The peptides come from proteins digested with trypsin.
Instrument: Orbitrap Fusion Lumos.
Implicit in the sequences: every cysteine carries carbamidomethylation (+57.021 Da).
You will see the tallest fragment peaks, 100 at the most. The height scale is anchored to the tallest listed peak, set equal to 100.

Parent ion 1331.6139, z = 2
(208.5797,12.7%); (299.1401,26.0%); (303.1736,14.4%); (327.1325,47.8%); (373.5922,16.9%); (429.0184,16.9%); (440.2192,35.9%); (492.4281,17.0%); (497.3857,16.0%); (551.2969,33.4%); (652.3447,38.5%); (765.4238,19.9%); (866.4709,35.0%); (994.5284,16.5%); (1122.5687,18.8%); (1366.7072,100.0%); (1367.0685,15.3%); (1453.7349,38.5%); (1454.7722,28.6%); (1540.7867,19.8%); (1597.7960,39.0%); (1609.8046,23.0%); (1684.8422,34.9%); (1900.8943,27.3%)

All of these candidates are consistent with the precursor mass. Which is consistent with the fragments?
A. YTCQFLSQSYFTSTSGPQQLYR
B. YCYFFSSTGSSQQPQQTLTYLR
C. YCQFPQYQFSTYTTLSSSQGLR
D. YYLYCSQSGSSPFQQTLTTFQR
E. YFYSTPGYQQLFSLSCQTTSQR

Option: D; peptide: YYLYCSQSGSSPFQQTLTTFQR.

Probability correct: 0.99
Peak assignments: 299.1401 -> a2 | 303.1736 -> y2 | 327.1325 -> b2 | 440.2192 -> b3 | 551.2969 -> y4 | 652.3447 -> y5 | 765.4238 -> y6 | 866.4709 -> y7 | 994.5284 -> y8 | 1122.5687 -> y9 | 1366.7072 -> y11 | 1453.7349 -> y12 | 1540.7867 -> y13 | 1597.7960 -> y14 | 1684.8422 -> y15